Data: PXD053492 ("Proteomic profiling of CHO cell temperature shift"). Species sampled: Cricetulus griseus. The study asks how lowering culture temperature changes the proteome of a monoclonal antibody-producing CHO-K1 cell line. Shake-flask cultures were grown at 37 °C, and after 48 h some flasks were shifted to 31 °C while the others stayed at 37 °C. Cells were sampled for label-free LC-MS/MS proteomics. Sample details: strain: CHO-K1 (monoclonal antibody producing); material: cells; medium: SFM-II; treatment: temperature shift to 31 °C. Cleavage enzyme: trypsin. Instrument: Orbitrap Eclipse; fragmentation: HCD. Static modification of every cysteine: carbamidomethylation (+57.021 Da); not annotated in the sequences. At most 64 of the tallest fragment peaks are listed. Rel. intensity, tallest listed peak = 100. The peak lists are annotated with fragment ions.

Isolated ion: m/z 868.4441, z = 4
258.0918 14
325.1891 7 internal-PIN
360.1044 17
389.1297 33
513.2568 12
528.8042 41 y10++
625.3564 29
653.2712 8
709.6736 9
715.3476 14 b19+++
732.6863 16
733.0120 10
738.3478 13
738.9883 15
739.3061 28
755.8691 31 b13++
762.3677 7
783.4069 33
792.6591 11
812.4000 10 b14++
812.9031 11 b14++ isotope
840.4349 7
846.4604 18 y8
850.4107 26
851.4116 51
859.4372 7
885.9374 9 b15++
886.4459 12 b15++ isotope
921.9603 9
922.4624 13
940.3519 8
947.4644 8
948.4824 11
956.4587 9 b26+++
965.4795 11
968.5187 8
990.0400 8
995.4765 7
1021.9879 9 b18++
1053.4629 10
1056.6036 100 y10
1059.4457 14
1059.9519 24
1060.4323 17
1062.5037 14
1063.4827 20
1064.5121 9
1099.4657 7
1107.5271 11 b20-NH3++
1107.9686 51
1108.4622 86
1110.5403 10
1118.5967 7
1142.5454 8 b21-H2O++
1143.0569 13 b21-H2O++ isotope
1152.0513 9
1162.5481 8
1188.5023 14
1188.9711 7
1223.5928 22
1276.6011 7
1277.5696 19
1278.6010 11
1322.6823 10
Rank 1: VLKEVEGMTPEHCIFASNTSALPINQIASVSK, probability 90%
Modified residues: only the fixed ones | Elemental formula: C151H248N40O49S2 | Calculated mass: 3469.7585 Da | Intensity explained: 27% | Bond coverage: 8 of 31 | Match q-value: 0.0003 | Organism: Cricetulus griseus | Precursor neutral mass: 3469.747 Da | Order taken from the database: V1-C13, A16-N18, S20-L22, P23-I24, N25-Q26, I27-K32